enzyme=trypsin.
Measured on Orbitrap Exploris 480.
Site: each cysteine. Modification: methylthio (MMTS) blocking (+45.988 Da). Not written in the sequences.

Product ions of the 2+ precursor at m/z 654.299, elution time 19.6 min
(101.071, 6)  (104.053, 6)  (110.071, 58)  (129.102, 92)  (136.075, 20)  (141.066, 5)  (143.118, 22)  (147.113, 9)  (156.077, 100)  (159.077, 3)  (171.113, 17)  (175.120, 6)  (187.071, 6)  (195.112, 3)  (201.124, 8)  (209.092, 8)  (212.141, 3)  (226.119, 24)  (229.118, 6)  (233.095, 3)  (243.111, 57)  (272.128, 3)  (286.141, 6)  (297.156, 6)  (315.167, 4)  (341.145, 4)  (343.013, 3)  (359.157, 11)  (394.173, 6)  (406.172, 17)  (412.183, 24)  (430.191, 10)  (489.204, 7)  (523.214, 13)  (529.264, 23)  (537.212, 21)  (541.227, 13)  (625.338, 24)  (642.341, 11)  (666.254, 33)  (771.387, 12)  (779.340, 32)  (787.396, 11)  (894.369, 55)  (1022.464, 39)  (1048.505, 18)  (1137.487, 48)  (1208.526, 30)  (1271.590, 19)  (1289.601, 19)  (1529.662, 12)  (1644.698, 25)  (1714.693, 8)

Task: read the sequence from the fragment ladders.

The precursor m/z of 654.299 at charge 2+ translates to a neutral mass of 1306.583 Da.

y series, read from the C-terminus, beginning at water plus a proton (19.018):
y1 156.077: +137.059 = H
y2 243.111: +87.034 = S
y3 406.172: +163.061 = Y
y4 537.212: +131.040 = M
y5 666.254: +129.042 = E
y6 779.340: +113.086 = L/I
y7 894.369: +115.029 = D
y8 1022.464: +128.095 = K
y9 1137.487: +115.023 = D
y10 1208.526: +71.039 = A
Last y ion to whole peptide (MH+): 99.06 = V

Here is the b series, read from the N-terminus and starting from a proton (1.007):
b2 171.113: +170.106 = a gap consistent with A + V, or G + L/I
b3 286.141: +115.028 = D
b5 529.264: +243.123 = a gap consistent with D + K, or R + S
b6 642.341: +113.077 = L/I
b7 771.387: +129.046 = E

So the match is VADKDIEMYSH, and its mass works out to 1306.586 Da. Telling L from I takes more than these masses.

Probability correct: 99%
Interpreted peaks:
y1: 156.077
Imm-H: 110.071
y2: 243.111
y7: 894.369
y9: 1137.487
y8: 1022.464
y5: 666.254
y6: 779.340
y10: 1208.526
b5: 529.264
a2: 143.118
y4: 537.212
Imm-Y: 136.075
b2: 171.113
y3: 406.172
b7: 771.387
int. DKD: 359.157
b6: 642.341
int. ADKD: 430.191
int. DI-CO: 201.124
int. DIEM: 489.204
int. DI: 229.118
b3: 286.141
int. AD: 187.071
Imm-M: 104.053
int. ADK: 315.167
int. AD-CO: 159.077